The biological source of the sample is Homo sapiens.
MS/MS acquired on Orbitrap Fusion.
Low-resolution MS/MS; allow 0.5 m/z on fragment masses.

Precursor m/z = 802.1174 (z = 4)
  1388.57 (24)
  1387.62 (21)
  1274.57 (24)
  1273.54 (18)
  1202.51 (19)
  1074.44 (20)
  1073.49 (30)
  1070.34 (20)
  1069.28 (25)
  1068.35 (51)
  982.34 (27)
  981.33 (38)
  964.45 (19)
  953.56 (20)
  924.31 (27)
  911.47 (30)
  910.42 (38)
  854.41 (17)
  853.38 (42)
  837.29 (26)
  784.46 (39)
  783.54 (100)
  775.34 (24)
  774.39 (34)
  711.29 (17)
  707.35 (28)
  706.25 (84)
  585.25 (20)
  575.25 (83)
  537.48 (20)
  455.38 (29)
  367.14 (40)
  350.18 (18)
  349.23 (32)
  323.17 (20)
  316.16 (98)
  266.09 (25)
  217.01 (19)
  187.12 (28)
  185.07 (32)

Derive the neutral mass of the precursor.
First m/z − 1.00728, then × 4: 3204.440 Da.

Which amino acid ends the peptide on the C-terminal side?
Arginine (R)

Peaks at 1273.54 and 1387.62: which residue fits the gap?
Subtraction gives 114.08, which matches the residue mass of asparagine (N) (114.04).

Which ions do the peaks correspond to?
y1 (185.07), y2 (316.16), y5 (575.25), y6 (706.25), y7 (837.29), y8 (924.31), y9 (981.33), y10 (1068.35), y15++ (783.54), b10 (853.38), b11 (910.42), b12 (1073.49), b12++ (537.48), b13 (1202.51), b14 (1273.54), b15 (1387.62), b21++ (953.56), b30++ (1388.57), a2 (217.01), y6 isotope (707.35), b10 isotope (854.41), y9 isotope (982.34), y10 isotope (1069.28), b12 isotope (1074.44)

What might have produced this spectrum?
FPPLGGGGGIGYEANPGVPPATMSGSMMGSDMR(+10)
How sure: near certain, 98%

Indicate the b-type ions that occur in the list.
b10, b11, b12, b13, b14, b15, b21 and b30.

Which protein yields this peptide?
Splicing factor, proline- and glutamine-rich (SFPQ, P23246), residues 631 to 663.